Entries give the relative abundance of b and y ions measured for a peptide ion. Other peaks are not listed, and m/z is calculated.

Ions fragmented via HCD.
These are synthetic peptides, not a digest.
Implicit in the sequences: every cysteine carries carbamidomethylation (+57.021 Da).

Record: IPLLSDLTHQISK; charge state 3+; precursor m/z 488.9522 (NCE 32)
  mz:147.11 | rel_int:17 | ion:y1
  mz:211.14 | rel_int:93 | ion:b2
  mz:234.14 | rel_int:32 | ion:y2
  mz:306.68 | rel_int:14 | ion:y5++
  mz:324.23 | rel_int:19 | ion:b3
  mz:347.23 | rel_int:10 | ion:y3
  mz:357.20 | rel_int:9 | ion:y6++
  mz:413.74 | rel_int:15 | ion:y7++
  mz:437.31 | rel_int:1 | ion:b4
  mz:471.26 | rel_int:12 | ion:y8++
  mz:475.29 | rel_int:20 | ion:y4
  mz:495.78 | rel_int:1 | ion:b9++
  mz:514.77 | rel_int:57 | ion:y9++
  mz:559.81 | rel_int:5 | ion:b10++
  mz:571.31 | rel_int:100 | ion:y10++
  mz:612.35 | rel_int:35 | ion:y5
  mz:627.86 | rel_int:49 | ion:y11++
  mz:639.37 | rel_int:8 | ion:b6
  mz:676.38 | rel_int:32 | ion:y12++
  mz:713.39 | rel_int:28 | ion:y6
  mz:826.48 | rel_int:14 | ion:y7
  mz:941.51 | rel_int:16 | ion:y8
  mz:1028.54 | rel_int:45 | ion:y9
  mz:1118.62 | rel_int:2 | ion:b10
  mz:1141.62 | rel_int:21 | ion:y10
  mz:1254.71 | rel_int:3 | ion:y11

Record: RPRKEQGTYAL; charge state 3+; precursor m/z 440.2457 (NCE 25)
  mz:132.10 | rel_int:20 | ion:y1
  mz:203.14 | rel_int:7 | ion:y2
  mz:334.20 | rel_int:1 | ion:b5++
  mz:426.74 | rel_int:1 | ion:b7++
  mz:477.27 | rel_int:5 | ion:b8++
  mz:558.80 | rel_int:43 | ion:b9++
  mz:594.32 | rel_int:100 | ion:b10++

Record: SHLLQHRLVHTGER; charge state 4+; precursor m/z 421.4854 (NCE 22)
  mz:225.10 | rel_int:34 | ion:b2
  mz:231.62 | rel_int:9 | ion:y4++
  mz:300.15 | rel_int:3 | ion:y5++
  mz:338.18 | rel_int:7 | ion:b3
  mz:361.18 | rel_int:12 | ion:y3
  mz:406.22 | rel_int:1 | ion:y7++
  mz:407.90 | rel_int:23 | ion:b10+++
  mz:411.56 | rel_int:4 | ion:y10+++
  mz:441.59 | rel_int:4 | ion:b11+++
  mz:449.25 | rel_int:20 | ion:y11+++
  mz:462.23 | rel_int:19 | ion:y4
  mz:486.95 | rel_int:100 | ion:y12+++
  mz:493.29 | rel_int:3 | ion:b8++
  mz:503.61 | rel_int:3 | ion:b13+++
  mz:532.63 | rel_int:3 | ion:y13+++
  mz:542.82 | rel_int:10 | ion:b9++
  mz:552.80 | rel_int:4 | ion:y9++
  mz:599.29 | rel_int:2 | ion:y5
  mz:611.35 | rel_int:10 | ion:b10++
  mz:616.83 | rel_int:8 | ion:y10++
  mz:673.38 | rel_int:1 | ion:y11++

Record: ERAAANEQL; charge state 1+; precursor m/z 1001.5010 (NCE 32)
  mz:260.16 | rel_int:22 | ion:y2
  mz:286.15 | rel_int:26 | ion:b2
  mz:428.23 | rel_int:15 | ion:b4
  mz:613.31 | rel_int:17 | ion:b6
  mz:742.35 | rel_int:89 | ion:b7
  mz:870.41 | rel_int:54 | ion:b8
  mz:872.46 | rel_int:100 | ion:y8

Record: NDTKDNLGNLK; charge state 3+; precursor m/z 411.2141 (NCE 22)
  mz:147.11 | rel_int:5 | ion:y1
  mz:187.62 | rel_int:1 | ion:y3++
  mz:216.13 | rel_int:1 | ion:y4++
  mz:230.08 | rel_int:12 | ion:b2
  mz:260.20 | rel_int:5 | ion:y2
  mz:272.68 | rel_int:6 | ion:y5++
  mz:329.70 | rel_int:1 | ion:y6++
  mz:331.12 | rel_int:1 | ion:b3
  mz:344.65 | rel_int:1 | ion:b6++
  mz:374.24 | rel_int:9 | ion:y3
  mz:401.19 | rel_int:1 | ion:b7++
  mz:431.26 | rel_int:100 | ion:y4
  mz:451.26 | rel_int:14 | ion:y8++
  mz:459.22 | rel_int:1 | ion:b4
  mz:501.78 | rel_int:65 | ion:y9++
  mz:544.35 | rel_int:7 | ion:y5
  mz:559.30 | rel_int:47 | ion:y10++
  mz:574.25 | rel_int:2 | ion:b5
  mz:658.39 | rel_int:3 | ion:y6
  mz:688.29 | rel_int:7 | ion:b6
  mz:773.42 | rel_int:11 | ion:y7
  mz:901.51 | rel_int:1 | ion:y8

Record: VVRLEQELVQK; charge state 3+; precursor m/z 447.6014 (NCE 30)
  mz:147.11 | rel_int:31 | ion:y1
  mz:178.13 | rel_int:2 | ion:b3++
  mz:199.14 | rel_int:15 | ion:b2
  mz:244.17 | rel_int:2 | ion:y4++
  mz:275.17 | rel_int:42 | ion:y2
  mz:299.19 | rel_int:8 | ion:b5++
  mz:355.25 | rel_int:16 | ion:b3
  mz:363.22 | rel_int:10 | ion:b6++
  mz:374.24 | rel_int:51 | ion:y3
  mz:427.74 | rel_int:6 | ion:b7++
  mz:468.33 | rel_int:12 | ion:b4
  mz:484.28 | rel_int:2 | ion:b8++
  mz:487.32 | rel_int:46 | ion:y4
  mz:571.83 | rel_int:64 | ion:y9++
  mz:597.37 | rel_int:63 | ion:b5
  mz:616.37 | rel_int:33 | ion:y5
  mz:621.36 | rel_int:100 | ion:y10++
  mz:725.43 | rel_int:33 | ion:b6
  mz:744.43 | rel_int:8 | ion:y6
  mz:854.47 | rel_int:34 | ion:b7
  mz:873.47 | rel_int:1 | ion:y7
  mz:967.56 | rel_int:24 | ion:b8
  mz:986.55 | rel_int:1 | ion:y8
  mz:1066.63 | rel_int:1 | ion:b9

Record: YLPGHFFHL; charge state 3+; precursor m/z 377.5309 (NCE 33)
  mz:132.10 | rel_int:100 | ion:y1
  mz:269.16 | rel_int:94 | ion:y2
  mz:350.68 | rel_int:58 | ion:y5++
  mz:379.19 | rel_int:21 | ion:y6++
  mz:416.23 | rel_int:39 | ion:y3
  mz:427.72 | rel_int:31 | ion:y7++
  mz:563.30 | rel_int:30 | ion:y4
  mz:700.36 | rel_int:11 | ion:y5
  mz:757.38 | rel_int:27 | ion:y6

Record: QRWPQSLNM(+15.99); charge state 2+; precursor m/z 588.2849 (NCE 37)
  mz:166.05 | rel_int:100 | ion:y1
  mz:280.10 | rel_int:54 | ion:y2
  mz:284.65 | rel_int:2 | ion:b4++
  mz:285.17 | rel_int:49 | ion:b2
  mz:348.68 | rel_int:6 | ion:b5++
  mz:392.20 | rel_int:4 | ion:b6++
  mz:393.18 | rel_int:4 | ion:y3
  mz:471.25 | rel_int:24 | ion:b3
  mz:480.21 | rel_int:5 | ion:y4
  mz:568.30 | rel_int:11 | ion:b4
  mz:696.36 | rel_int:36 | ion:b5
  mz:705.32 | rel_int:3 | ion:y6
  mz:783.39 | rel_int:43 | ion:b6
  mz:1010.52 | rel_int:16 | ion:b8

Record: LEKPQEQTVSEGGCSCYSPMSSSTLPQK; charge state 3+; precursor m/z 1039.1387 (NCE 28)
  mz:147.11 | rel_int:7 | ion:y1
  mz:275.17 | rel_int:6 | ion:y2
  mz:371.23 | rel_int:4 | ion:b3
  mz:372.22 | rel_int:100 | ion:y3
  mz:485.31 | rel_int:14 | ion:y4
  mz:538.28 | rel_int:19 | ion:y10++
  mz:581.79 | rel_int:5 | ion:y11++
  mz:673.39 | rel_int:7 | ion:y6
  mz:725.38 | rel_int:6 | ion:b6
  mz:760.42 | rel_int:11 | ion:y7
  mz:847.45 | rel_int:27 | ion:y8
  mz:853.44 | rel_int:7 | ion:b7
  mz:954.49 | rel_int:7 | ion:b8
  mz:978.49 | rel_int:6 | ion:y9
  mz:1053.56 | rel_int:17 | ion:b9
  mz:1075.55 | rel_int:86 | ion:y10
  mz:1162.58 | rel_int:51 | ion:y11
  mz:1269.63 | rel_int:8 | ion:b11
  mz:1325.64 | rel_int:19 | ion:y12
  mz:1326.65 | rel_int:14 | ion:b12
  mz:1383.68 | rel_int:8 | ion:b13
  mz:1485.67 | rel_int:10 | ion:y13
  mz:1572.70 | rel_int:7 | ion:y14

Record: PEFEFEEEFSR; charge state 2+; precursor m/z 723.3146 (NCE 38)
  mz:175.12 | rel_int:62 | ion:y1
  mz:227.10 | rel_int:100 | ion:b2
  mz:374.17 | rel_int:11 | ion:b3
  mz:409.22 | rel_int:18 | ion:y3
  mz:503.21 | rel_int:10 | ion:b4
  mz:538.26 | rel_int:15 | ion:y4
  mz:667.30 | rel_int:20 | ion:y5
  mz:796.35 | rel_int:27 | ion:y6
  mz:943.42 | rel_int:50 | ion:y7
  mz:1072.46 | rel_int:23 | ion:y8
  mz:1219.53 | rel_int:52 | ion:y9
  mz:1348.57 | rel_int:21 | ion:y10

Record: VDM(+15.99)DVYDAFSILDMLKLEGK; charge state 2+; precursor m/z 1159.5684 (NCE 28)
  mz:147.11 | rel_int:13 | ion:y1
  mz:204.13 | rel_int:56 | ion:y2
  mz:333.18 | rel_int:49 | ion:y3
  mz:362.14 | rel_int:19 | ion:b3
  mz:446.26 | rel_int:54 | ion:y4
  mz:477.16 | rel_int:100 | ion:b4
  mz:574.36 | rel_int:56 | ion:y5
  mz:576.23 | rel_int:79 | ion:b5
  mz:687.44 | rel_int:16 | ion:y6
  mz:739.30 | rel_int:20 | ion:b6
  mz:818.48 | rel_int:54 | ion:y7
  mz:854.32 | rel_int:18 | ion:b7
  mz:933.51 | rel_int:52 | ion:y8
  mz:1046.59 | rel_int:76 | ion:y9
  mz:1052.52 | rel_int:50 | ion:y18++
  mz:1246.71 | rel_int:99 | ion:y11
  mz:1393.78 | rel_int:48 | ion:y12
  mz:1464.81 | rel_int:52 | ion:y13
  mz:1579.84 | rel_int:36 | ion:y14
  mz:1742.90 | rel_int:15 | ion:y15

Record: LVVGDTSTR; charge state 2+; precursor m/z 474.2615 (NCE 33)
  mz:175.12 | rel_int:16 | ion:y1
  mz:213.16 | rel_int:40 | ion:b2
  mz:276.17 | rel_int:2 | ion:y2
  mz:363.20 | rel_int:4 | ion:y3
  mz:368.19 | rel_int:4 | ion:y7++
  mz:464.25 | rel_int:19 | ion:y4
  mz:579.27 | rel_int:11 | ion:y5
  mz:636.29 | rel_int:51 | ion:y6
  mz:735.36 | rel_int:100 | ion:y7
  mz:834.43 | rel_int:7 | ion:y8

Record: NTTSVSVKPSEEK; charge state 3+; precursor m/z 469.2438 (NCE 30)
  mz:147.11 | rel_int:73 | ion:y1
  mz:216.10 | rel_int:16 | ion:b2
  mz:276.16 | rel_int:37 | ion:y2
  mz:295.15 | rel_int:18 | ion:y5++
  mz:359.19 | rel_int:9 | ion:y6++
  mz:452.24 | rel_int:30 | ion:y8++
  mz:501.78 | rel_int:26 | ion:y9++
  mz:545.29 | rel_int:87 | ion:y10++
  mz:589.28 | rel_int:100 | ion:y5
  mz:590.28 | rel_int:31 | ion:b6
  mz:595.82 | rel_int:65 | ion:y11++
  mz:717.38 | rel_int:30 | ion:y6
  mz:816.45 | rel_int:17 | ion:y7
  mz:903.48 | rel_int:68 | ion:y8
  mz:1002.55 | rel_int:14 | ion:y9
  mz:1089.58 | rel_int:11 | ion:y10